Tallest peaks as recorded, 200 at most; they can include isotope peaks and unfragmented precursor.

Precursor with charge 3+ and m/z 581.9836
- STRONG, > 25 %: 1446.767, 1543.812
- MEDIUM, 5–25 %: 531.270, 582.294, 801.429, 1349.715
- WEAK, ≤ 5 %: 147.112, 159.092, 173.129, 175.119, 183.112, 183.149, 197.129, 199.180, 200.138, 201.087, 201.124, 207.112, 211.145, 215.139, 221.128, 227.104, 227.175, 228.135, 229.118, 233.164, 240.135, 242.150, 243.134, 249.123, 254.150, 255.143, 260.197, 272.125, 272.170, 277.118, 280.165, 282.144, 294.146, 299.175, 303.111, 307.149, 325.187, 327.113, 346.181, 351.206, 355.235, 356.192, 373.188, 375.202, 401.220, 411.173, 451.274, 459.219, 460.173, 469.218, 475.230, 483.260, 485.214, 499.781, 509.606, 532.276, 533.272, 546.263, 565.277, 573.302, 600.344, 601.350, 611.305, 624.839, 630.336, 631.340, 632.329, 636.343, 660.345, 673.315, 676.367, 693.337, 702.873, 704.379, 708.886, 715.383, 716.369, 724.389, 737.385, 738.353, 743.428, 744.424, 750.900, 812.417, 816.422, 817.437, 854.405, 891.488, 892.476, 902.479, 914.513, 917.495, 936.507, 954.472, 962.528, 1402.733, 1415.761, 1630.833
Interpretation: none found
Observed mass: 1742.929 Da

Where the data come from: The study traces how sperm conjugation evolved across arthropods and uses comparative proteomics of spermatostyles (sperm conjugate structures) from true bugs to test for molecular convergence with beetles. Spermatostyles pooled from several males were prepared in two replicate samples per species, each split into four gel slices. Sample conditions: organism: Cuerna striata; material: spermatostyles (pooled from several males); extract: SDS-PAGE gel slice, in-gel tryptic digest; fraction: gel slice 4. Enzyme: trypsin. Instrument: Orbitrap Fusion Lumos.